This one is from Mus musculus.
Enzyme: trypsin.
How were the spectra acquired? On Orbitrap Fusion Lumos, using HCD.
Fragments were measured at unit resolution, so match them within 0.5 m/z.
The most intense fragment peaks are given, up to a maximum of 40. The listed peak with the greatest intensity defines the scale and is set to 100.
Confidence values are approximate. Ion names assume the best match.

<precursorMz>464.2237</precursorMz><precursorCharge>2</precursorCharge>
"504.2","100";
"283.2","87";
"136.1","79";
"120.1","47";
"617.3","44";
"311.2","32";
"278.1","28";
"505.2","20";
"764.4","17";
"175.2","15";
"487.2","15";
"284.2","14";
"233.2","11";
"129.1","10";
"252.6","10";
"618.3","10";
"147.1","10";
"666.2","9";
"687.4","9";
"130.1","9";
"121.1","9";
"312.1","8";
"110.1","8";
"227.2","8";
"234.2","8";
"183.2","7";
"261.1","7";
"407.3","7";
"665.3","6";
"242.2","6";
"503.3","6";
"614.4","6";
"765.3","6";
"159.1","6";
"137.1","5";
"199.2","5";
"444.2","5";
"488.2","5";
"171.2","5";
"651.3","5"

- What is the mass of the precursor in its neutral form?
  In daltons, 926.433, from (m/z − 1.00728) × 2.

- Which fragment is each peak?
  175.2: y1
278.1: y2
407.3: y3
504.2: y4
252.6: y4++
617.3: y5
764.4: y6
311.2: b2
261.1: y2-NH3
487.2: y4-NH3
503.3: b4-H2O
283.2: a2
120.1: immonium F
488.2: y4-NH3 iso1
505.2: y4 iso1
618.3: y5 iso1
765.3: y6 iso1

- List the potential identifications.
  YFIPECR - 0.99

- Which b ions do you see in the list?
  b2.

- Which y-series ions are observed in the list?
  y1, y2, y3, y4, y5 and y6.

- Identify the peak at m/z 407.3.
  Ion y3 is the peak at m/z 407.3: the last 3 residues (ECR), charge 1+.

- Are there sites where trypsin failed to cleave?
  It has none.